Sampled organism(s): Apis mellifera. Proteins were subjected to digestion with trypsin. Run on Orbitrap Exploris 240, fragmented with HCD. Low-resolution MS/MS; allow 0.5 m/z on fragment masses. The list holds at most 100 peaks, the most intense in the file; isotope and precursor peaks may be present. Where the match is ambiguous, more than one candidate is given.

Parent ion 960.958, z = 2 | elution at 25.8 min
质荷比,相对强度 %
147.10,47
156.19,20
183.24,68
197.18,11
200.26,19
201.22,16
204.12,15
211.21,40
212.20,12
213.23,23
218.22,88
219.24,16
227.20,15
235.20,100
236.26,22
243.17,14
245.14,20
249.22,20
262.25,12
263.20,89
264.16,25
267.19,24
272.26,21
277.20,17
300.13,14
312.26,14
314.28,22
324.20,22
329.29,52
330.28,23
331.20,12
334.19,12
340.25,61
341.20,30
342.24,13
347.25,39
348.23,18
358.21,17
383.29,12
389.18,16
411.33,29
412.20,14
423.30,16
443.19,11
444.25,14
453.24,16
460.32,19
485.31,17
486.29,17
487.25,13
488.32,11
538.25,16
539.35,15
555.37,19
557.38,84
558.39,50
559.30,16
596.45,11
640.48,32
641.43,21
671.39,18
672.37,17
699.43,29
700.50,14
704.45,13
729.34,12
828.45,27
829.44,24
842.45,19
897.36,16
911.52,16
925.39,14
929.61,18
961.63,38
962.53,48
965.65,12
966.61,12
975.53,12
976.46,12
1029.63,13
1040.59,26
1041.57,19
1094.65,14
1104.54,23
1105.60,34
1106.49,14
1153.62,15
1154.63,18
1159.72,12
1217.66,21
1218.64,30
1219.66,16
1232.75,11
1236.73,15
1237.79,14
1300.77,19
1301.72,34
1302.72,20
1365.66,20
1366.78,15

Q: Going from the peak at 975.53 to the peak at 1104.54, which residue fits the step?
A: Gap: 129.01 | Match: glutamate (E) | Residue mass: 129.04

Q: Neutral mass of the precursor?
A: First m/z − 1.00728, then × 2: 1919.901 Da.

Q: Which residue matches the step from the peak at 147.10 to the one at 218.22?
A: Taking the difference yields 71.12, in agreement with alanine (A), residue mass 71.04.

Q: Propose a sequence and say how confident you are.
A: VYIGEHEM(+15.99)EIM(+15.99)PLEAK [0.99]

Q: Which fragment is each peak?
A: 147.10 (y1), 218.22 (y2), 235.20 (a2), 245.14 (b2-H2O), 263.20 (b2), 347.25 (y3), 358.21 (b3-H2O), 460.32 (y4), 557.38 (y5), 671.39 (a6), 699.43 (b6), 700.50 (b6 isotope), 704.45 (y6), 828.45 (b7), 911.52 (y15²⁺), 975.53 (b8), 1104.54 (b9), 1217.66 (b10)

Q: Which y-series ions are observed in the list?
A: y1, y2, y3, y4, y5, y6 and y15.

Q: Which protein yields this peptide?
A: Larval-specific very high density lipoprotein precursor (726182, A0A7M6UWP8), residues 1400 to 1415.

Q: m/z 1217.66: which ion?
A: Ion: b10. m/z: 1217.66. Corresponds to the first 10 residues (VYIGEHEMEI), charge 1+.

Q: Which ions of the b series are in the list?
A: b2, b6, b7, b8, b9 and b10.